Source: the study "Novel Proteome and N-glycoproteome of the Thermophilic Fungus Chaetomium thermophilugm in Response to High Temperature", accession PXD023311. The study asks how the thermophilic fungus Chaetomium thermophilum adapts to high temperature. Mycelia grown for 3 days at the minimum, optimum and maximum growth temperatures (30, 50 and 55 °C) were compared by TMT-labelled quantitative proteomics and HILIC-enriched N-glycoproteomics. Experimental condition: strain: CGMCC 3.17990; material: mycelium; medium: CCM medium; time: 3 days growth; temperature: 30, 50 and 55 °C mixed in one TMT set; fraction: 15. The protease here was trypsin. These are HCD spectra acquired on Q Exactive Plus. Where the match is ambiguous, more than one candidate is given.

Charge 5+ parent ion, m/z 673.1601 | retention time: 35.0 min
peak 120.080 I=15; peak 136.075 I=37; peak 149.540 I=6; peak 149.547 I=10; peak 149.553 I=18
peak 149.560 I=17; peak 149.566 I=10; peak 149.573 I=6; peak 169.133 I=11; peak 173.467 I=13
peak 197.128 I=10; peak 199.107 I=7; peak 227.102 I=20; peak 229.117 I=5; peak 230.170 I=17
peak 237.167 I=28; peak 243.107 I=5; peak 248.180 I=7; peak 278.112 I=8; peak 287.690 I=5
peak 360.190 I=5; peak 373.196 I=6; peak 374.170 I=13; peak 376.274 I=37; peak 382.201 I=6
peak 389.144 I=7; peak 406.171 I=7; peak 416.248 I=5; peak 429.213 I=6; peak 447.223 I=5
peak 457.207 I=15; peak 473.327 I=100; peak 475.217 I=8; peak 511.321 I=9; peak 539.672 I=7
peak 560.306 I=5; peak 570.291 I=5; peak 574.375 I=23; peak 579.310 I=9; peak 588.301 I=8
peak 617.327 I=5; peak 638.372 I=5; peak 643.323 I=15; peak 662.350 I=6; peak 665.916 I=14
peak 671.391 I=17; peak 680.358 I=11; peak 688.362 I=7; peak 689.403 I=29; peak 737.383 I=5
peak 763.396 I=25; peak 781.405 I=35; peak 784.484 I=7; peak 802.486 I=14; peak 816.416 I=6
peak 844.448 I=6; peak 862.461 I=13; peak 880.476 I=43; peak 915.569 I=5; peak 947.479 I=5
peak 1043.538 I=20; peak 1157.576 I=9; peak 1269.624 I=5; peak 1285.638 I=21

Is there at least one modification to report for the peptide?
Yes. To be listed: a TMT 6/10/11-plex tag on the N-terminus and a TMT 6/10/11-plex tag on K25.

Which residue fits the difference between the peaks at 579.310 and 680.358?
A gap of 101.048 fits threonine (T), residue mass 101.048.

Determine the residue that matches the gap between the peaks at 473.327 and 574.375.
The interval measures 101.048 and matches threonine (T), residue mass 101.048.

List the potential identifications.
#1 (+229.16)-WYTTVYNQPVYSAVAPEFTLLDTPK(+229.16) | secure

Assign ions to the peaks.
376.274 [y(1)], 473.327 [y(2)], 237.167 [y(2)(2+)], 574.375 [y(3)], 287.690 [y(3)(2+)], 689.403 [y(4)], 802.486 [y(5)], 915.569 [y(6)], 416.248 [b(1)], 579.310 [b(2)], 680.358 [b(3)], 781.405 [b(4)], 880.476 [b(5)], 1043.538 [b(6)], 1157.576 [b(7)], 1285.638 [b(8)], 671.391 [y(4)-H2O], 662.350 [b(3)-H2O], 763.396 [b(4)-H2O], 862.461 [b(5)-H2O], 169.133 [int PV-CO], 197.128 [int PV], 199.107 [int TP], 227.102 [int PE], 229.117 [int LD], 243.107 [int NQ], 278.112 [int YN], 360.190 [int PVY], 374.170 [int PEF], 406.171 [int YNQ], 447.223 [int PVYS], 475.217 [int PEFT], 588.301 [int PEFTL], 617.327 [int PVYSAV], 120.080 [Imm-F], 136.075 [Imm-Y], 230.170 [tag ion]

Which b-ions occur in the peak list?
b1, b2, b3, b4, b5, b6, b7 and b8.

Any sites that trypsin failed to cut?
Zero.

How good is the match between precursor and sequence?
Since the calculated m/z is 673.1610, the error works out to -1.4 ppm.